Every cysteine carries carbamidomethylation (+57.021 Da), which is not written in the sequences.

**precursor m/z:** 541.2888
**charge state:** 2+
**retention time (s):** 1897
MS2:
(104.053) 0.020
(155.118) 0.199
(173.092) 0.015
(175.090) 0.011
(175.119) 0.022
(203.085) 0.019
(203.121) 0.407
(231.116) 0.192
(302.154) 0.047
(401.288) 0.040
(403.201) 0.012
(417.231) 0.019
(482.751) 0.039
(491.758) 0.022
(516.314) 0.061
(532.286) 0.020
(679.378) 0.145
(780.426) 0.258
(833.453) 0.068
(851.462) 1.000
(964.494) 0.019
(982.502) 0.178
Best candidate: VMATYDLLR [firm]
Chemical formula: C48H80N12O14S | Monoisotopic mass: 1080.5638 Da | Precursor error: -0.7 ppm | From protein: Cysteine--tRNA ligase (cysS2, A0A0D8FT03) | Residues: 43-51 | Stretches of unproven order: none
Matched peaks:
y7 851.462
a2 203.121
y6 780.426
b2 231.116
y8 982.502
y5 679.378
y7-H2O 833.453
y4 516.314
b3 302.154
y3 401.288
y8-H2O++ 482.751
y1 175.119
y8++ 491.758
precursor-H2O++ 532.286
immonium M 104.053
y8-H2O 964.494
y7-H2O++ 417.231
internal MA 203.085
internal AT 173.092
b4 403.201
internal MA-CO 175.090

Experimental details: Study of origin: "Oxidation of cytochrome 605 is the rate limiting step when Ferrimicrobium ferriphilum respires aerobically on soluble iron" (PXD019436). Species of origin: Ferrimicrobium acidiphilum DSM 19497. Cleavage enzyme: trypsin. Measured on Orbitrap Fusion (HCD).